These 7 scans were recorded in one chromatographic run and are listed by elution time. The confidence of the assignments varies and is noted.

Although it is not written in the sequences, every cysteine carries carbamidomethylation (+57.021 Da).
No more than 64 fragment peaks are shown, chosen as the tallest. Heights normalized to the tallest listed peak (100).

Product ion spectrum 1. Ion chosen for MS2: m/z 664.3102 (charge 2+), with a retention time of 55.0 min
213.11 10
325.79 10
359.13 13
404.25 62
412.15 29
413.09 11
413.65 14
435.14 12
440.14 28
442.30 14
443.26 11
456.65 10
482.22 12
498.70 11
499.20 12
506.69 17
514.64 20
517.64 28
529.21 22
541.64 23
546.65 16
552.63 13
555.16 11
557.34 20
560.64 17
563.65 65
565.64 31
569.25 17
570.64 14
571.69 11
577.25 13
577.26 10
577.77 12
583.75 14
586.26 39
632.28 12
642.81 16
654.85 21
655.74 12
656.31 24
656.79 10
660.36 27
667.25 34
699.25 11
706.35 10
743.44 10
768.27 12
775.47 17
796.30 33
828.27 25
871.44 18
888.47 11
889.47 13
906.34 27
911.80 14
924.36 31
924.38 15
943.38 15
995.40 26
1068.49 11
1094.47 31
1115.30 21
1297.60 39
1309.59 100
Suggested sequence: YLM[Oxidation]NEEQAVSK
Confidence: 90%
Theoretical neutral mass: 1326.6126 Da | Error: -5.1 ppm | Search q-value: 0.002
Annotated peaks: 404.25 [y_4] | 796.30 [b_6] | 906.34 [b_7-H2O] | 924.38 [b_7] | 995.40 [b_8] | 1094.47 [b_9]

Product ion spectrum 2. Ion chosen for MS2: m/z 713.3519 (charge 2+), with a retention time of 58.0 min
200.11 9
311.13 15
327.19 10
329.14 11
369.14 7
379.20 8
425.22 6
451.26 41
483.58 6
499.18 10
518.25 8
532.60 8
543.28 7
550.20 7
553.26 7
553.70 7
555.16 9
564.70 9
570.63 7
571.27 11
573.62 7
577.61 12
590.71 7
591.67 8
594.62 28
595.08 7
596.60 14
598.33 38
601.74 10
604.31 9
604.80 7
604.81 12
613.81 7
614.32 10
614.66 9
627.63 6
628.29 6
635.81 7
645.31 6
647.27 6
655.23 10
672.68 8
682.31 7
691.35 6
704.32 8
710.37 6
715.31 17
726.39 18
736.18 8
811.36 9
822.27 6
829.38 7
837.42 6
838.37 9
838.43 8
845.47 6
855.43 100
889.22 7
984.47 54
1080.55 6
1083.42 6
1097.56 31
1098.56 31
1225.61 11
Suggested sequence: EAQLEEQFYLR
Confidence: 99%
Theoretical neutral mass: 1424.6936 Da | Error: -3.0 ppm | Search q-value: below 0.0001 | Protein: Serine--tRNA ligase, mitochondrial (SARS2, Q9N0F3)
Annotated peaks: 311.13 [b_3-H2O] | 329.14 [b_3] | 451.26 [y_3] | 543.28 [a_5] | 553.26 [b_5-H2O] | 571.27 [b_5] | 598.33 [y_4] | 604.31 [y_9-H2O++] | 604.80 [y_9-NH3++] | 604.81 [y_9-H2O++ isotope] | 726.39 [y_5] | 837.42 [y_6-H2O] | 855.43 [y_6] | 984.47 [y_7] | 1097.56 [y_8] | 1098.56 [y_8 isotope] | 1225.61 [y_9]

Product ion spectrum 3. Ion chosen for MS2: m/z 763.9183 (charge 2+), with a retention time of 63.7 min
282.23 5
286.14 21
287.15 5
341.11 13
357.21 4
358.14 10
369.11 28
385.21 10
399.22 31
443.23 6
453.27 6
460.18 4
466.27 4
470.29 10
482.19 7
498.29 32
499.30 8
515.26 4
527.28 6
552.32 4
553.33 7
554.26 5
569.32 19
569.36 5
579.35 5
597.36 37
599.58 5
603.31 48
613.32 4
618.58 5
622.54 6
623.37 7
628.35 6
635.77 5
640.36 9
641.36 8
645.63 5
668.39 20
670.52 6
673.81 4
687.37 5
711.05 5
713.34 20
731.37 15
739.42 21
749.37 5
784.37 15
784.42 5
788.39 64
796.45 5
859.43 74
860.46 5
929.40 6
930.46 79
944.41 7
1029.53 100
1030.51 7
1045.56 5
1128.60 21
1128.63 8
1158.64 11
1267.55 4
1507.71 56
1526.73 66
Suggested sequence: GDILVVAAGQPEMVK
Confidence: 99%
Theoretical neutral mass: 1525.8174 Da | Error: +3.0 ppm | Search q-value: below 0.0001 | Protein: C-1-tetrahydrofolate synthase, cytoplasmic (MTHFD1, A4FUD0)
Annotated peaks: 286.14 [b_3] | 358.14 [int(PEM)] | 399.22 [b_4] | 498.29 [b_5] | 515.26 [y_10++] | 569.36 [a_6] | 579.35 [b_6-H2O] | 597.36 [b_6] | 603.31 [y_5] | 668.39 [b_7] | 731.37 [y_6] | 739.42 [b_8] | 788.39 [y_7] | 796.45 [b_9] | 859.43 [y_8] | 930.46 [y_9] | 1029.53 [y_10] | 1128.60 [y_11]

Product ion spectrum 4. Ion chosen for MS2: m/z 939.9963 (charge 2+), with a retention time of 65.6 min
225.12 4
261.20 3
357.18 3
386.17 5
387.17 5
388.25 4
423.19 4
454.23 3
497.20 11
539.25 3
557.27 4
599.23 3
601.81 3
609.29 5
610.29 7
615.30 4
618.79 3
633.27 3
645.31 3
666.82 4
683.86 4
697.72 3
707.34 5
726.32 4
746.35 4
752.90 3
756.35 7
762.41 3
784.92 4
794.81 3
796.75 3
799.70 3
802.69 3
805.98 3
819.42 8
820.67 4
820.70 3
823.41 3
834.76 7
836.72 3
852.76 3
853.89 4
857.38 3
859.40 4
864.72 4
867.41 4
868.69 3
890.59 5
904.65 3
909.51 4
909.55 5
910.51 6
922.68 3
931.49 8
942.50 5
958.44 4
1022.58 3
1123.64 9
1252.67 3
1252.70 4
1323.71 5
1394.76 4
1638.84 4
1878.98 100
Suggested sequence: LQDQAAETIEALHAAGLK
Confidence: 90%
Theoretical neutral mass: 1877.9847 Da | Error: -3.5 ppm | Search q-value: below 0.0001
Annotated peaks: 225.12 [b_2-NH3] | 357.18 [b_3] | 386.17 [int(DQAA)] | 388.25 [y_4] | 539.25 [b_5-NH3] | 609.29 [b_6-H2O] | 610.29 [b_6-NH3] | 752.90 [y_15-H2O++] | 756.35 [b_7] | 819.42 [y_16++] | 857.38 [b_8] | 909.51 [y_9] | 931.49 [prec-NH3++] | 1022.58 [y_10] | 1123.64 [y_11] | 1252.70 [y_12] | 1323.71 [y_13] | 1394.76 [y_14] | 1878.98 [prec]

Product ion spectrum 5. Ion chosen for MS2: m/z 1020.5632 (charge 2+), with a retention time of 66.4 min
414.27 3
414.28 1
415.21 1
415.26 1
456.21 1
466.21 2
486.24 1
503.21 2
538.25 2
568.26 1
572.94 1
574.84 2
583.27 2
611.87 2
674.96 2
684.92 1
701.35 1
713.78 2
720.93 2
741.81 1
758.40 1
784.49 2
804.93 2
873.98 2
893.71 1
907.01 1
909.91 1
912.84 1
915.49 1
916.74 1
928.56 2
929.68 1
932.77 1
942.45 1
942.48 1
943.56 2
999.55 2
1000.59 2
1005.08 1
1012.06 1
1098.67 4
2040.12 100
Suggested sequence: VEDVSAVEIVGGTTRIPAVK
Confidence: 60%
Annotated peaks: 414.27 [y_4] | 583.27 [b_6-H2O] | 784.49 [y_7] | 804.93 [b_16-H2O++] | 942.48 [b_9] | 1012.06 [prec-NH3++] | 1098.67 [y_11]

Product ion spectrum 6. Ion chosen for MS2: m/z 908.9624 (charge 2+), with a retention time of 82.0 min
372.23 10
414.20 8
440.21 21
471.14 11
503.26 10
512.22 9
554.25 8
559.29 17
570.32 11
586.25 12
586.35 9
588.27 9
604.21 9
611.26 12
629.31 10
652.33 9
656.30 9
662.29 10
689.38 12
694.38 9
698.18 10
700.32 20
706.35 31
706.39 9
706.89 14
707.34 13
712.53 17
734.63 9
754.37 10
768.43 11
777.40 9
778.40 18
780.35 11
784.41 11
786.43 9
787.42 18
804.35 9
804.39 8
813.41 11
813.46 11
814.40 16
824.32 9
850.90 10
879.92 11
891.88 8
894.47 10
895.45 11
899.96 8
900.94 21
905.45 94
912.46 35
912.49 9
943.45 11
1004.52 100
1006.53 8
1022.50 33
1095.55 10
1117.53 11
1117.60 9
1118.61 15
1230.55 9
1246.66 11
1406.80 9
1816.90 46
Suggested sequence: ENTLNQLVGAAFGAAGQR
Confidence: 90%
Theoretical neutral mass: 1815.9228 Da | Error: -6.9 ppm | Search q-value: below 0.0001 | Protein: Methylmalonate-semialdehyde/malonate-semialdehyde dehydrogenase [acylating], mitochondrial (ALDH6A1, Q07536)
Annotated peaks: 414.20 [y_4-NH3] | 440.21 [b_4-H2O] | 554.25 [b_5-H2O] | 559.29 [y_6] | 700.32 [b_6] | 706.35 [y_7] | 777.40 [y_8] | 787.42 [y_16++] | 813.41 [b_7] | 894.47 [b_8-H2O] | 895.45 [b_8-NH3] | 899.96 [prec-H2O++] | 905.45 [y_10] | 912.49 [b_8] | 1004.52 [y_11] | 1022.50 [b_10-H2O] | 1117.60 [y_12]

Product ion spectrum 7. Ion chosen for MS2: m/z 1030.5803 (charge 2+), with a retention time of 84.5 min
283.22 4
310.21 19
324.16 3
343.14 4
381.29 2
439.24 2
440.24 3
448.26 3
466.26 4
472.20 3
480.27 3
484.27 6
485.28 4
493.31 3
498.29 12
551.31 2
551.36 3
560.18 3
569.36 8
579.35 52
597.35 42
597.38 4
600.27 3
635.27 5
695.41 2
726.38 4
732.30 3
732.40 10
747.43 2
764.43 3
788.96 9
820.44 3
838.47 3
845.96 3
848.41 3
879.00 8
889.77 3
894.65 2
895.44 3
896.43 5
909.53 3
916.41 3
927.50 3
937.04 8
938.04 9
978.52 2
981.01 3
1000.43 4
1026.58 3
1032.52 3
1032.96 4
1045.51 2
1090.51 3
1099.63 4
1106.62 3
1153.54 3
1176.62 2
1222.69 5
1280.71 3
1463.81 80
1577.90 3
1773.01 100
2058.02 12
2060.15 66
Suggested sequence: STVPVIPSGPVVVEVENLPK
Confidence: 90%
Theoretical neutral mass: 2059.1565 Da | Error: -5.1 ppm | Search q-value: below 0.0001 | Protein: Band 4.1-like protein 5 (EPB41L5, Q58CU2)
Annotated peaks: 310.21 [int(PVI)] | 466.26 [b_5-H2O] | 472.20 [int(EVEN)] | 484.27 [b_5] | 569.36 [a_6] | 579.35 [b_6-H2O] | 597.35 [b_6] | 732.40 [y_14++] | 788.96 [y_15++] | 820.44 [b_9-H2O] | 838.47 [b_9] | 927.50 [y_8] | 1026.58 [y_9] | 1222.69 [y_11] | 1463.81 [y_14] | 1773.01 [y_17] | 2060.15 [prec]

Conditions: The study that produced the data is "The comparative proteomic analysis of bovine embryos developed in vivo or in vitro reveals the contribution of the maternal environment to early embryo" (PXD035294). In terms of species, the sample is from Bos taurus. Digest: trypsin. Acquired on timsTOF.